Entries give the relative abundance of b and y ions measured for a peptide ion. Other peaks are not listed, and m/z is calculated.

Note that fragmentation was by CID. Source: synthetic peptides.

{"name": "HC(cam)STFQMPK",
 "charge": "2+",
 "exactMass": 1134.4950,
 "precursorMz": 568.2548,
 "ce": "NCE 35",
 "ions": {"998.443": [77, "y8"],"892.344": [70, "b7"],"838.413": [100, "y7"],"761.304": [20, "b6"],"751.381": [14, "y6"],"650.333": [7, "y5"],"633.245": [6, "b5"],"503.265": [5, "y4"],"499.725": [15, "y8++"],"495.202": [1, "b8++"],"486.177": [7, "b4"],"446.676": [6, "b7++"],"385.129": [2, "b3"],"381.155": [2, "b6++"],"376.194": [2, "y6++"],"375.206": [10, "y3"],"298.097": [38, "b2"],"244.166": [29, "y2"],"243.592": [1, "b4++"]}}

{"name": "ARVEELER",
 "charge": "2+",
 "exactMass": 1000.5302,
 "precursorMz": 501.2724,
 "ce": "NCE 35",
 "ions": {"827.426": [100, "b7"],"774.399": [65, "y6"],"698.383": [39, "b6"],"675.331": [35, "y5"],"585.299": [61, "b5"],"546.288": [45, "y4"],"465.754": [14, "y7++"],"456.257": [47, "b4"],"417.246": [58, "y3"],"414.217": [2, "b7++"],"387.703": [4, "y6++"],"349.695": [1, "b6++"],"327.214": [4, "b3"],"304.162": [6, "y2"],"293.153": [6, "b5++"],"228.632": [3, "b4++"],"228.146": [16, "b2"],"175.119": [52, "y1"]}}

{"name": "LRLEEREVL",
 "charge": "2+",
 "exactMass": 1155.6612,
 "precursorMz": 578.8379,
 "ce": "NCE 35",
 "ions": {"887.483": [18, "y7"],"774.399": [7, "y6"],"645.357": [25, "y5"],"641.362": [12, "b5"],"522.296": [100, "y8++"],"516.314": [12, "y4"],"513.291": [14, "b8++"],"512.319": [26, "b4"],"463.756": [22, "b7++"],"399.235": [13, "b6++"],"383.277": [2, "b3"],"270.192": [5, "b2"]}}

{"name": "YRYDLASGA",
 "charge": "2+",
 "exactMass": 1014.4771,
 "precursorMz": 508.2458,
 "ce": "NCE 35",
 "ions": {"926.437": [9, "b8"],"869.415": [66, "b7"],"852.421": [2, "y8"],"782.383": [100, "b6"],"711.346": [26, "b5"],"696.320": [6, "y7"],"598.262": [7, "b4"],"533.257": [2, "y6"],"483.235": [4, "b3"],"463.722": [74, "b8++"],"435.211": [13, "b7++"],"426.714": [7, "y8++"],"418.230": [5, "y5"],"391.695": [3, "b6++"],"320.172": [5, "b2"],"305.146": [10, "y4"],"299.635": [4, "b4++"],"234.108": [34, "y3"],"147.076": [6, "y2"]}}

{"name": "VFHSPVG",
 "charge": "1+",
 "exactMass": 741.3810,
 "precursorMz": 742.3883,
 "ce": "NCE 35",
 "ions": {"667.356": [22, "b6"],"643.320": [2, "y6"],"568.288": [3, "b5"],"496.251": [19, "y5"],"471.235": [100, "b4"],"384.203": [24, "b3"],"359.193": [4, "y4"],"272.160": [3, "y3"]}}

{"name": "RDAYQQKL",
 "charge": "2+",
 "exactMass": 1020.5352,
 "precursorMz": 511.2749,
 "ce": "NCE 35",
 "ions": {"890.448": [8, "b7"],"762.353": [100, "b6"],"750.414": [7, "y6"],"679.377": [1, "y5"],"634.294": [66, "b5"],"506.236": [26, "b4"],"445.728": [23, "b7++"],"433.224": [3, "y7++"],"388.255": [6, "y3"],"381.680": [6, "b6++"],"343.172": [8, "b3"],"317.651": [7, "b5++"],"272.135": [10, "b2"],"260.197": [18, "y2"]}}

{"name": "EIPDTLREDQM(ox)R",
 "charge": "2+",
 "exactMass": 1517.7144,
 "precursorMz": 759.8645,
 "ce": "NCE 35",
 "ions": {"1344.610": [3, "b11"],"1197.575": [5, "b10"],"1069.516": [79, "b9"],"954.489": [5, "b8"],"825.446": [5, "b7"],"695.343": [62, "y11++"],"694.282": [5, "y5"],"638.801": [31, "y10++"],"590.275": [3, "y9++"],"565.240": [8, "y4"],"532.761": [100, "y8++"],"450.213": [46, "y3"]}}

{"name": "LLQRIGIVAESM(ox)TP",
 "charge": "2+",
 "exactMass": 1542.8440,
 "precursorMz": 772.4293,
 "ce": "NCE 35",
 "ions": {"1428.788": [4, "b13"],"1327.740": [14, "b12"],"1317.683": [1, "y12"],"1189.625": [4, "y11"],"1180.705": [5, "b11"],"1093.673": [40, "b10"],"1033.523": [4, "y10"],"964.630": [33, "b9"],"920.439": [8, "y9"],"893.593": [70, "b8"],"863.418": [3, "y8"],"794.525": [36, "b7"],"750.334": [37, "y7"],"715.887": [74, "y13++"],"714.898": [100, "b13++"],"681.441": [6, "b6"],"664.374": [12, "b12++"],"659.345": [17, "y12++"],"651.265": [23, "y6"],"624.419": [20, "b5"],"590.856": [1, "b11++"],"580.228": [7, "y5"],"511.335": [5, "b4"],"451.186": [6, "y4"],"447.300": [5, "b8++"],"397.766": [2, "b7++"],"364.154": [1, "y3"]}}